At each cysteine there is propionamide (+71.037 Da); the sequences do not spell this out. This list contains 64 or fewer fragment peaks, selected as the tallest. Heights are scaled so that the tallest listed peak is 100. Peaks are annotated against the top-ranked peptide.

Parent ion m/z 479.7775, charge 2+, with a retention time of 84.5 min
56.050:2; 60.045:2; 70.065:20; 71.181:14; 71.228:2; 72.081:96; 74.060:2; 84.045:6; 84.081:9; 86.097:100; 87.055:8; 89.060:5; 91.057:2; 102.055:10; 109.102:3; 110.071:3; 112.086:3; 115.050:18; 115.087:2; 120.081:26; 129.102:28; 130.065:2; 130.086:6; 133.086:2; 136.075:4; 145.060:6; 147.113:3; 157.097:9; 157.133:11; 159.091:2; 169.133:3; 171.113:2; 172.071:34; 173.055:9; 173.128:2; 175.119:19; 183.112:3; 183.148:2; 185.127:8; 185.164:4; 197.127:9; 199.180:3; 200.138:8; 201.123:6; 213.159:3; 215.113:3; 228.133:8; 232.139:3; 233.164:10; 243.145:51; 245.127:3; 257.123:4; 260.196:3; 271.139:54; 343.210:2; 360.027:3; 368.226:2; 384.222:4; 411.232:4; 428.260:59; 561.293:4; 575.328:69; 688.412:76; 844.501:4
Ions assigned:
| m/z | ion |
|---|---|
| 70.065 | immonium P |
| 72.081 | immonium V |
| 86.097 | immonium L/I |
| 87.055 | a1 |
| 112.086 | immonium R-17 |
| 115.050 | b1 |
| 120.081 | immonium F |
| 129.102 | int GV-28 |
| 157.097 | int GV |
| 169.133 | int PV-28 |
| 172.071 | b2 |
| 175.119 | y1 |
| 185.164 | int VI-28 |
| 197.127 | int PV |
| 213.159 | int VI |
| 215.113 | y2-17 |
| 232.139 | y2 |
| 243.145 | a3 |
| 245.127 | int FP |
| 271.139 | b3 |
| 384.222 | b4 |
| 411.232 | y4-17 |
| 428.260 | y4 |
| 575.328 | y5 |
| 688.412 | y6 |
| 844.501 | y8 |
Sequences that fit:
1. (carb)-AGVIFPVGR (strong, 90%)
Modified residues: carbamylation on the N-terminus
Chemical formula: C44H71N13O11
Mass error: +0.9 ppm
Intensity explained: 80%
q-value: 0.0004
Neutral mass: 957.540 Da
Residues the ladder does not order: P6-V7

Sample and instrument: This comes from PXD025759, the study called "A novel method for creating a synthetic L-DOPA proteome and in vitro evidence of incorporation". The sample was prepared from Homo sapiens. Experimental condition: strain: SH-SY5Y; material: cell lysate tryptic digest (pooled, untreated cells); treatment: tyrosinase conversion; dose: tyrosinase:peptide 1:1. Proteins were digested with trypsin. Instrument | Q Exactive.